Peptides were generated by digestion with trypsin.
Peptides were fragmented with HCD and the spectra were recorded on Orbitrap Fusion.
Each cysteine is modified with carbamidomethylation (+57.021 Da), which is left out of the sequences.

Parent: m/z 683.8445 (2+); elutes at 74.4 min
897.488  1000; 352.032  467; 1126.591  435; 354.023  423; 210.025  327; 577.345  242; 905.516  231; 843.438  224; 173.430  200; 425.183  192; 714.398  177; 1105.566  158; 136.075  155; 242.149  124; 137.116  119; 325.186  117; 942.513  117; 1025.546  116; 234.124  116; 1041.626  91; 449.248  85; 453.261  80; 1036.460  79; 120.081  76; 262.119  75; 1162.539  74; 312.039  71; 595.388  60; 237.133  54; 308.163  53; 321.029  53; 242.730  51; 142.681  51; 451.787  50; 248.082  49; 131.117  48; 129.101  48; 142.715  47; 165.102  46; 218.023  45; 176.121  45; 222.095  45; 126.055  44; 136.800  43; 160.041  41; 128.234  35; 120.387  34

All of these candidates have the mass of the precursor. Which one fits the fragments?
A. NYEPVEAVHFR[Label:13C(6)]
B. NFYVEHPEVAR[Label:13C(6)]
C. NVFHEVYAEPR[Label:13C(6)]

Which one? B, NFYVEHPEVAR[Label:13C(6)].

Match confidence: firm
Interpreted peaks: 577.345 is y5; 843.438 is y7; 425.183 is b3; 714.398 is y6; 1105.566 is y9; 136.075 is Imm-Y; 942.513 is y8; 234.124 is a2; 120.081 is Imm-F; 262.119 is b2